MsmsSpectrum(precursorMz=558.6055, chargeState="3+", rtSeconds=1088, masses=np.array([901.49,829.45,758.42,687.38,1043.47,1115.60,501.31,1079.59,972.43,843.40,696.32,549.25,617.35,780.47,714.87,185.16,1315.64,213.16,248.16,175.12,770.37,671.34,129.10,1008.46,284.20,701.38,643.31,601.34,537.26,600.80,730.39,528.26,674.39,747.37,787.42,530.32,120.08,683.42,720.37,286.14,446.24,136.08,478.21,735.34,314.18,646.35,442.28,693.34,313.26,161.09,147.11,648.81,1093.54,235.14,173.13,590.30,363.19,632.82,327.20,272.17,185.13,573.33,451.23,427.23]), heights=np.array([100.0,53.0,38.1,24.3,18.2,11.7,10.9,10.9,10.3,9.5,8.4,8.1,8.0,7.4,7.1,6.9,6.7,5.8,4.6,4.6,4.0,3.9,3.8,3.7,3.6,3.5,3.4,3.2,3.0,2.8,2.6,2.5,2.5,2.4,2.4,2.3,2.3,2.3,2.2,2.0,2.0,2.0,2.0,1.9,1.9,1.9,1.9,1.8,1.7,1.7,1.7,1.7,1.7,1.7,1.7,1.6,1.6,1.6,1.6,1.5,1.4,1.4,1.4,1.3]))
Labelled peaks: 147.11 y1 +K, 248.16 y2 +T, 363.19 y3 +D, 478.21 y4 +D, 549.25 y5 +A, 696.32 y6 +F, 843.40 y7 +F, 972.43 y8 +E, 1043.47 y9 +A, 643.31 y11²⁺ +NK, 129.10 y1-H2O, 161.09 a2, 120.08 F immonium
Leading candidate: TSTVNKAEFFADDTK
ID confidence: 99%
Calculated monoisotopic mass: 1672.7944 Da
Error: +0.1 ppm
Share of listed intensity explained: 17%
Backbone bonds with an ion: 10 of 14
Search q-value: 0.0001
Measured neutral mass: 1672.795 Da
Residues the ladder does not order: T1-V4, N5-K6

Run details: The sample under study is from Chlamydomonas reinhardtii. Sample details: material: cells, membrane-enriched pellet; treatment: control (UV-B blocked); time: 16 h; medium: High Salt Medium. Digestion protease: trypsin. The measurements were made on Q Exactive HF.